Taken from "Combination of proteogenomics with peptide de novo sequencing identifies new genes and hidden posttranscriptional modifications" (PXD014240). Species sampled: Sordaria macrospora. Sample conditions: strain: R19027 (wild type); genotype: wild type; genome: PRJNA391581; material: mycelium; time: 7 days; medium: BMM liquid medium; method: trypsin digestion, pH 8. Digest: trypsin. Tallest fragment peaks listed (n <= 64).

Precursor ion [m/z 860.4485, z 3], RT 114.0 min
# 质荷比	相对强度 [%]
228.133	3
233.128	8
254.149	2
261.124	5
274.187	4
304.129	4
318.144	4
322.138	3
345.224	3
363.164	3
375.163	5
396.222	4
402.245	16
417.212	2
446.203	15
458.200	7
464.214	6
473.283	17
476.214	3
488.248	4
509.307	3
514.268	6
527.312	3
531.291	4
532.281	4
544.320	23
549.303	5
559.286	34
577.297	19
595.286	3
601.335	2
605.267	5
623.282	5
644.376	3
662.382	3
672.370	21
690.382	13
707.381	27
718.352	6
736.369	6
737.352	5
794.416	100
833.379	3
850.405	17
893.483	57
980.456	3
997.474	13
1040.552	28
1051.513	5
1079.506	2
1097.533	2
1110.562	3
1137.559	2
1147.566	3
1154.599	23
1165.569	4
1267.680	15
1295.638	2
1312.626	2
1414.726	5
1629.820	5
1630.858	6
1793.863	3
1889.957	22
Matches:
1. AAYGTIIPYGGTFLNFVSYAAGAVR | 99%
Molecular formula: C122H179N29O33
Calculated mass: 2578.3220 Da
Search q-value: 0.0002
Source protein: Transketolase (SMACR_04018, A0A8S8ZPE7)
Location: 430-454
Observed mass: 2578.324 Da
Termini: one end was not made by the enzyme
Peaks accounted for:
228.133  internal LN
233.128  internal PY-CO
261.124  internal PY
274.187  y2
304.129  internal YGT-H2O
318.144  internal PYG
322.138  internal YGT
345.224  y3
363.164  b4
375.163  internal PYGG
402.245  y4
446.203  b5-H2O
464.214  b5
473.283  y5
476.214  internal PYGGT
544.320  y6
549.303  a6
559.286  b6-H2O
577.297  b6
623.282  internal PYGGTF
662.382  a7
672.370  b7-H2O
690.382  b7
707.381  y7
794.416  y8
893.483  y9
1040.552  y10
1137.559  y11-NH3
1147.566  b12-H2O
1154.599  y11
1267.680  y12
1629.820  y16
1889.957  y18